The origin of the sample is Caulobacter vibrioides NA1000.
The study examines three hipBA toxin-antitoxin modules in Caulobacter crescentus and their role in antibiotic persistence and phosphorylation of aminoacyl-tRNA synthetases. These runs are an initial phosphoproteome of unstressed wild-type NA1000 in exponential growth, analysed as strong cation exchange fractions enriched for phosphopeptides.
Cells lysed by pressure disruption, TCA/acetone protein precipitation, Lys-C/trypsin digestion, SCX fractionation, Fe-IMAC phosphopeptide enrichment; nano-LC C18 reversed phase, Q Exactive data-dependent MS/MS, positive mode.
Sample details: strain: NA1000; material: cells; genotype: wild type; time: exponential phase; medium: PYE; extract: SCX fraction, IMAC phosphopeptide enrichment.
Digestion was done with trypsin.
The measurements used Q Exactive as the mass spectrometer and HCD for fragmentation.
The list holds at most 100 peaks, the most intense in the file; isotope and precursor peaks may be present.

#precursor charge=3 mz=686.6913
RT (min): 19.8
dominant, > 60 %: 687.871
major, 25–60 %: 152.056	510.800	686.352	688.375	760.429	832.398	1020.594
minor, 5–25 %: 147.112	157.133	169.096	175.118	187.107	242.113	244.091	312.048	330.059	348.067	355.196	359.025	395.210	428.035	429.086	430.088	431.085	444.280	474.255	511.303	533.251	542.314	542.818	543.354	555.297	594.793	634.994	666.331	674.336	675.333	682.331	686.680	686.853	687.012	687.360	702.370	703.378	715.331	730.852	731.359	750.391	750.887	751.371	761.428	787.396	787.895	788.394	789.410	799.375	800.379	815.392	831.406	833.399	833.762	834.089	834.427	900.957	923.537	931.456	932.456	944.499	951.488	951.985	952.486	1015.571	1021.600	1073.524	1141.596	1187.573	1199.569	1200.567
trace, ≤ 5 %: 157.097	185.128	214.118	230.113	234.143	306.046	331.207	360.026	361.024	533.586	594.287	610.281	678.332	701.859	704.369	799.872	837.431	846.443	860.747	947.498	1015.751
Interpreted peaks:
mz,ion
147.112,y_1
760.429,y_7
730.852,y_13^2
787.396,y_14^2
900.957,y_16^2
951.488,y_17^2
157.097,b_2
1199.569,b_11
678.332,b_13^2
731.359,y_13^2 isotope
761.428,y_7 isotope
787.895,y_14^2 isotope
788.394,y_14^2 2nd isotope
951.985,y_17^2 isotope
952.486,y_17^2 2nd isotope
1200.567,b_11 isotope
Peptide: GVTQVIHYDEGVGTGRLEK
Probability: 0.90
Theoretical neutral mass: 2057.0542 Da
Error: -1.0 ppm
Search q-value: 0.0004
Species: Caulobacter vibrioides
Order taken from the database: G1-V2, Q4-V5, H7-G11, T14-E18